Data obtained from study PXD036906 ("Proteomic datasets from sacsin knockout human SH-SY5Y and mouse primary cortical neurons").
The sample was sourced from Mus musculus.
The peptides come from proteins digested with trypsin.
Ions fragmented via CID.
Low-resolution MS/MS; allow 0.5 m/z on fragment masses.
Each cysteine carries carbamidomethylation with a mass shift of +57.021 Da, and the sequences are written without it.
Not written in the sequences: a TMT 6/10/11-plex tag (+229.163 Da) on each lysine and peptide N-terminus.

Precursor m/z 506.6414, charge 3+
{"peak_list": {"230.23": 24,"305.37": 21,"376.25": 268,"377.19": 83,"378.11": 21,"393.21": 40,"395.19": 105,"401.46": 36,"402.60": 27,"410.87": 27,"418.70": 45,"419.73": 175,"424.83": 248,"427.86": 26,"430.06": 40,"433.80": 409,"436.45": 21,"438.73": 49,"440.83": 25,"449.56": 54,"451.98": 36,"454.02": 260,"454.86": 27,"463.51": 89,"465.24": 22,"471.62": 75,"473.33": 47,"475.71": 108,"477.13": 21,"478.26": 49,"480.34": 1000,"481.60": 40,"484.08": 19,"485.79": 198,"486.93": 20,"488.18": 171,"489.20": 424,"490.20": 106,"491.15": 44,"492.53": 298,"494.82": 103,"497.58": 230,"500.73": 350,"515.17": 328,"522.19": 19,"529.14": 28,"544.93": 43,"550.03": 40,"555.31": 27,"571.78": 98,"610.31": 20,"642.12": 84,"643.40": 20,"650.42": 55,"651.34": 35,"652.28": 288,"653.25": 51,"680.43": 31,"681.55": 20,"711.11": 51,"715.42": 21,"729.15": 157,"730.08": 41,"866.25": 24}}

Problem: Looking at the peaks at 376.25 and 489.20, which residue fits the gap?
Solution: A difference of 112.95 is observed; it matches leucine or isoleucine (L/I), residue mass 113.08.

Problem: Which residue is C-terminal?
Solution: Lysine (K)

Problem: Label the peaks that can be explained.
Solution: 376.25 -> y1, 489.20 -> y2, 652.28 -> y3, 395.19 -> y4^2, 438.73 -> y5^2, 544.93 -> y7^2, 430.06 -> b2, 529.14 -> b3, 642.12 -> b4, 729.15 -> b5, 866.25 -> b6, 433.80 -> b6^2, 515.17 -> b7^2, 571.78 -> b8^2, 424.83 -> b6-H2O^2, 500.73 -> precursor-H2O^3, 377.19 -> y1+i, 490.20 -> y2+i, 653.25 -> y3+i, 730.08 -> b5+i

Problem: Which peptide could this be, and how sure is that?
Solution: {"AEVLSHYIK": "very strong"}